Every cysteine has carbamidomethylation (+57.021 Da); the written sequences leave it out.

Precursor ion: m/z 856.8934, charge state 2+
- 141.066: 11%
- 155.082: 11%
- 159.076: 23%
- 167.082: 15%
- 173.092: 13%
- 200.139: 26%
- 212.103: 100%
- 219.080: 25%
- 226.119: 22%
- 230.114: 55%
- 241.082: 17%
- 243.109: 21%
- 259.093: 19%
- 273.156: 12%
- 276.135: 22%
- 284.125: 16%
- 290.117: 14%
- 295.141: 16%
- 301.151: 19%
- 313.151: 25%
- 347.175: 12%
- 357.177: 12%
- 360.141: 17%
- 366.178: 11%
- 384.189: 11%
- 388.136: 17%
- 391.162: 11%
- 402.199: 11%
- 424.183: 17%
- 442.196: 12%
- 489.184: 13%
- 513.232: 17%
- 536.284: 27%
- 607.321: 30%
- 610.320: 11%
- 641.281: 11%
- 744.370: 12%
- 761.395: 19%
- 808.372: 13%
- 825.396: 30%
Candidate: ASAATEEEVAM(+15.99)AKNQF, probable
PTMs: oxidation on M11; Theoretical neutral mass: 1711.7723 Da; Bond coverage: 7 of 15; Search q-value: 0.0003; Measured neutral mass: 1711.772 Da
Ion assignments: {"536.284": "y(4)", "607.321": "y(5)", "825.396": "y(7)", "159.076": "b(2)", "230.114": "b(3)", "301.151": "b(4)", "402.199": "b(5)", "276.135": "y(2)-H2O", "391.162": "y(3)-NH3", "761.395": "y(7)-CH4SO", "808.372": "y(7)-NH3", "141.066": "b(2)-H2O", "212.103": "b(3)-H2O", "384.189": "b(5)-H2O", "513.232": "b(6)-H2O", "273.156": "a(4)", "155.082": "internal AT-H2O", "173.092": "internal AT", "200.139": "internal AK", "219.080": "internal AM(+15.99)", "241.082": "internal EE-H2O", "243.109": "internal NQ", "259.093": "internal EE", "290.117": "internal AM(+15.99)A", "347.175": "internal M(+15.99)AK", "360.141": "internal TEE", "388.136": "internal EEE", "489.184": "internal TEEE"}

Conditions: Sample species: Caenorhabditis elegans. Sample details: strain: syp-4::ha(ie29); gfp::cosa-1(meIs8); genotype: HA-tagged SYP-4, GFP-tagged COSA-1; material: meiotic nuclei from germline; time: young adult (48 hours after L1); medium: peptone-enriched nematode growth medium with E. coli OP50; treatment: bait: anti-HA antibody (SYP-4::HA); extract: anti-HA immunoprecipitation, in-gel digestion. Digestion: chymotrypsin.